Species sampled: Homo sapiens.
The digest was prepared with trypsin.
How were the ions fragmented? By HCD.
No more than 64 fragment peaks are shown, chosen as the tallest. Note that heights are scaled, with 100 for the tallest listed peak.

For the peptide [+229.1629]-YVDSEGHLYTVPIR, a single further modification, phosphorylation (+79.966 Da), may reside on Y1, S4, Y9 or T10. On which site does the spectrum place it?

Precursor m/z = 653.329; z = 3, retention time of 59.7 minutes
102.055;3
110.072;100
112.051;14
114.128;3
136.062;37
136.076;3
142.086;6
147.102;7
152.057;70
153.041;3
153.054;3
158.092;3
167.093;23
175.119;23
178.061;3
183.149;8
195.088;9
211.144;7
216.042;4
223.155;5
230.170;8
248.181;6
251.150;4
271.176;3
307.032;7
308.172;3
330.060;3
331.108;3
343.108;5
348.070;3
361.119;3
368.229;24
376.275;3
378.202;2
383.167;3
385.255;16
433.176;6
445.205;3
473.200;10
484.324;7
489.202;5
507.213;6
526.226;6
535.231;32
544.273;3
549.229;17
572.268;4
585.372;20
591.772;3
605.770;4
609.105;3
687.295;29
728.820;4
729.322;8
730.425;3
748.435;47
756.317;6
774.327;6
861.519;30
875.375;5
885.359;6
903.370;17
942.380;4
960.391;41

The site is Y1, that is, [+229.1629]-Y[+79.9663]VDSEGHLYTVPIR. Evidence: b1+ at 473.200 and b2+ at 572.268. Fits Y1. Does not fit S4. Checked against y6+ at 748.435, y7+ at 861.519 and b6+ at 960.391: Y1 fits, no fit for Y9. Compatible with y6+ at 748.435, y7+ at 861.519 and b6+ at 960.391: Y1. Not compatible: T10.

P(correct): 99%
Peak assignments: 102.055 [imm E], 110.072 [imm H], 136.076 [imm Y], 158.092 [y1-NH3+], 167.093 [int. GH-CO], 175.119 [y1+], 183.149 [int. PI-CO], 195.088 [int. GH], 211.144 [int. PI], 216.042 [imm Y(ph)], 223.155 [int. HL-CO], 230.170 [whole tag], 251.150 [int. HL], 271.176 [y2-NH3+], 308.172 [int. GHL], 368.229 [y3-NH3+], 378.202 [int. LYT], 385.255 [y3+], 445.205 [a1+], 473.200 [b1+], 484.324 [y4+], 544.273 [a2+], 549.229 [b7++], 572.268 [b2+], 585.372 [y5+], 605.770 [b8++], 687.295 [b3+], 728.820 [b10-H2O++], 730.425 [y6-H2O+], 748.435 [y6+], 756.317 [b4-H2O+], 774.327 [b4+], 861.519 [y7+], 875.375 [a5+], 885.359 [b5-H2O+], 903.370 [b5+], 942.380 [b6-H2O+], 960.391 [b6+]